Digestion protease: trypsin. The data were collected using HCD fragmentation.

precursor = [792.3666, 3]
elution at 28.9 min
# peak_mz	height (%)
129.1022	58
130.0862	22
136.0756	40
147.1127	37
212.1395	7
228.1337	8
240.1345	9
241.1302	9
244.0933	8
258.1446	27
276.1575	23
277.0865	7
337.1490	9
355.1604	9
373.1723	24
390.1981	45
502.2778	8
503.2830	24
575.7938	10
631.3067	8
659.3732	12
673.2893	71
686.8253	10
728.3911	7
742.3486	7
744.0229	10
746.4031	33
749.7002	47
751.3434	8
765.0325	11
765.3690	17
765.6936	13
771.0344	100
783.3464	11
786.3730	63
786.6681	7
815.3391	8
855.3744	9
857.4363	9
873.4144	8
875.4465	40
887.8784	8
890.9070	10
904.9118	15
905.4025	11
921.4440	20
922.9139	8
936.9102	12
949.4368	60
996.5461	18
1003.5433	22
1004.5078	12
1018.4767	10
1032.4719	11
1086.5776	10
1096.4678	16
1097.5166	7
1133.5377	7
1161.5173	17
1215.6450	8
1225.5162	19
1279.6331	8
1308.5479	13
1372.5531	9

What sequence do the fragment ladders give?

Neutral mass 2374.078 Da (precursor m/z 792.3666, 3+).

y ladder, starting at 19.018 for water plus a proton, read from the C-terminus:
y1 147.1127: +128.0949 = K
y2 276.1575: +129.0448 = E
y3 390.1981: +114.0406 = N
y4 503.2830: +113.0849 = L/I
y ion 659.3732: +156.0902 = a mass that would fit R, or G + V
y ion 746.4031: +87.0299 = S
y ion 875.4465: +129.0434 = E
y ion 1003.5433: +128.0968 = K
y ion 1279.6331: +276.0898 = a mass that would fit E + M(+15.99)
Last y ion to whole peptide (MH+): 1095.45 = a gap, not read here

From a start of one proton (1.007), the b ions read from the N-terminal end:
b ion 673.2893: +672.2820 = a gap, not read here
b ion 786.3730: +113.0837 = L/I
b ion 949.4368: +163.0638 = Y
b ion 1096.4678: +147.0310 = M(+15.99)
b ion 1225.5162: +129.0484 = E
b ion 1372.5531: +147.0369 = M(+15.99)

These singly charged ions give only part of the sequence: [gap 672.2820]LYM[+15.9949]EM[+15.9949]KES[gap 156.0902]LNEK. Leu and Ile weigh the same, so both are written L.

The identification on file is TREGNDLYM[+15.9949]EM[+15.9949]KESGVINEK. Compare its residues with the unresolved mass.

TREGND weighs 672.283, for the gap of 672.2820.
GV weighs 156.090, for the gap of 156.0902.
The whole peptide comes to 2374.078 Da, against 2374.078 measured.

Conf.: 99%
Fragment matches: 129.1022 (y1-H2O); 130.0862 (y1-NH3); 136.0756 (Y immonium); 147.1127 (y1); 228.1337 (IN internal); 241.1302 (b2-NH3); 244.0933 (NE internal); 258.1446 (y2-H2O); 276.1575 (y2); 277.0865 (M[+15.9949]E internal); 337.1490 (b6++); 373.1723 (y3-NH3); 390.1981 (y3); 502.2778 (y9++); 503.2830 (y4); 575.7938 (y10++); 631.3067 (y11-H2O++); 659.3732 (y6); 673.2893 (b6); 728.3911 (y7-H2O); 746.4031 (y7); 771.0344 (precursor-CH4SO+++); 786.3730 (b7); 815.3391 (b13++); 857.4363 (y8-H2O); 875.4465 (y8); 921.4440 (a8); 936.9102 (b16++); 949.4368 (b8); 1003.5433 (y9); 1032.4719 (b9-CH4SO); 1086.5776 (y10-CH4SO); 1096.4678 (b9); 1161.5173 (b10-CH4SO); 1225.5162 (b10); 1279.6331 (y11); 1308.5479 (b11-CH4SO); 1372.5531 (b11)